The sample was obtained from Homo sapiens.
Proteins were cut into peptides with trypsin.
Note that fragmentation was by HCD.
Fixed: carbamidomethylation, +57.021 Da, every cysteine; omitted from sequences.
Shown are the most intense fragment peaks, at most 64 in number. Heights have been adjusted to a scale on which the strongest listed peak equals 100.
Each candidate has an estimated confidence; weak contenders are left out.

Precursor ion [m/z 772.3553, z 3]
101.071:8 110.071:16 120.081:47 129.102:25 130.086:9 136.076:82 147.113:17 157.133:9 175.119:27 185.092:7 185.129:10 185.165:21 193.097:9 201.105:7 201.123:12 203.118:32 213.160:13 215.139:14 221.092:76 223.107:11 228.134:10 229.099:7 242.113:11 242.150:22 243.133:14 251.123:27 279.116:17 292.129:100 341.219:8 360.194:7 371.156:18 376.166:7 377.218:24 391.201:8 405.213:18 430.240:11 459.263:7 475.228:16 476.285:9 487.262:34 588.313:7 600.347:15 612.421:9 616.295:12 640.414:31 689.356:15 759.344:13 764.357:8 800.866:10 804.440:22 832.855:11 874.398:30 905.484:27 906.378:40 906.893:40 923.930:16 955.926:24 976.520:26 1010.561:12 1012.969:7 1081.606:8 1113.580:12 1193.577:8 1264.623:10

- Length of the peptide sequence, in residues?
  21 residues.

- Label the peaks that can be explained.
  110.07 is immonium H, 120.08 is immonium F, 136.08 is immonium Y, 157.13 is internal AL-CO, 175.12 is y1, 185.13 is internal AL, 185.17 is internal LV-CO, 193.10 is a2, 213.16 is internal LV, 221.09 is b2, 242.15 is internal GAL, 292.13 is b3, 341.22 is internal GALV, 377.22 is a4, 405.21 is b4, 430.24 is y4, 487.26 is y5, 600.35 is y6, 759.34 is y14^2+, 800.87 is y15-CH4SO^2+, 804.44 is y8, 832.86 is y15^2+, 905.48 is y9, 923.93 is y17-CH4SO^2+, 955.93 is y17^2+, 976.52 is y10, 1113.58 is y11

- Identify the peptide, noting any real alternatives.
  YGALVFM[+15.9949]DECHATGFLGPTGR
Certainty: confident